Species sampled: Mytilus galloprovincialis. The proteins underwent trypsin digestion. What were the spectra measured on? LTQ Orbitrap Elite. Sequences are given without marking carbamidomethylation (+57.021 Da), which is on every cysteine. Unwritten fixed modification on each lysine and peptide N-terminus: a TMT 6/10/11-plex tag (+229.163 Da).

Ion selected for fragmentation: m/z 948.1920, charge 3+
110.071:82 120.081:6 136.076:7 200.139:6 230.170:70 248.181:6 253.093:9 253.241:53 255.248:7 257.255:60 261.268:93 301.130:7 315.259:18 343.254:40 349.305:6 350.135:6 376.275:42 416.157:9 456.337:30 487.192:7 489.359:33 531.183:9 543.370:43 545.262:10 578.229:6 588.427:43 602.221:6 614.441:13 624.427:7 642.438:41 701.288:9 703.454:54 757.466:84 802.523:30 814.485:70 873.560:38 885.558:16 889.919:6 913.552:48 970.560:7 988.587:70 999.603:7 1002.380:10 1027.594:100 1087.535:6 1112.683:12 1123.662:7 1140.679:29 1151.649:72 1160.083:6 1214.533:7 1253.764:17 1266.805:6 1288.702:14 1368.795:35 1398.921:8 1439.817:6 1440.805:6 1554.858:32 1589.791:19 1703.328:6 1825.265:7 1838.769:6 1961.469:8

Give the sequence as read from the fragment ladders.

Precursor: m/z 948.1920; charge: 3+; neutral mass: 2841.554 Da.

y-ion ladder, read starting at the C-terminus, from H2O plus a proton (19.018):
y1 376.275: +357.257 = K(+229.16)
y2 489.359: +113.084 = L/I
y3 588.427: +99.068 = V
y4 703.454: +115.027 = D
y5 802.523: +99.069 = V
y6 873.560: +71.037 = A
y7 988.587: +115.027 = D
y8 1151.649: +163.062 = Y
y9 1288.702: +137.053 = H
y? 1589.791: +301.089 = tentatively D + W, order unknown
From the final y ion to the full peptide (MH+): 1252.77 = a stretch of undetermined residues

b series, reading in from the N-terminus, initial value a proton (1.007):
b1 343.254: +342.247 = L/I with the terminal +229.16
b2 456.337: +113.083 = L/I
b3 543.370: +87.033 = S
b4 642.438: +99.068 = V
b5 757.466: +115.028 = maybe D
b6 814.485: +57.019 = G
b7 913.552: +99.067 = V
b8 1027.594: +114.042 = N
b9 1140.679: +113.085 = L/I
b10 1253.764: +113.085 = L/I
b11 1368.795: +115.031 = D
b12 1439.817: +71.022 = A
b13 1554.858: +115.041 = D

Partial sequence: LLSV[gap 115.028]GVNLLDADHYDAVDVLK. Mass does not tell L from I, so L stands for either.

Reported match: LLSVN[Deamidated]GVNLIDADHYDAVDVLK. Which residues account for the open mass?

115.028: N[Deamidated], 115.027 by calculation
Calculated mass 2841.553 Da; observed 2841.554 Da.

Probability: 0.99
Peaks accounted for: 110.071 -> H immonium | 136.076 -> Y immonium | 230.170 -> tag ion | 253.093 -> internal-DH | 301.130 -> internal-HY | 315.259 -> a_1 | 343.254 -> b_1 | 350.135 -> internal-YDA | 376.275 -> y_1 | 416.157 -> internal-DHY | 456.337 -> b_2 | 487.192 -> internal-ADHY | 489.359 -> y_2 | 531.183 -> internal-DHYD | 543.370 -> b_3 | 588.427 -> y_3 | 614.441 -> a_4 | 624.427 -> b_4-H2O | 642.438 -> b_4 | 703.454 -> y_4 | 757.466 -> b_5 | 802.523 -> y_5 | 814.485 -> b_6 | 873.560 -> y_6 | 885.558 -> a_7 | 913.552 -> b_7 | 988.587 -> y_7 | 999.603 -> a_8 | 1027.594 -> b_8 | 1112.683 -> a_9 | 1123.662 -> b_9-NH3 | 1140.679 -> b_9 | 1151.649 -> y_8 | 1253.764 -> b_10 | 1288.702 -> y_9 | 1368.795 -> b_11 | 1439.817 -> b_12 | 1554.858 -> b_13 | 1589.791 -> y_12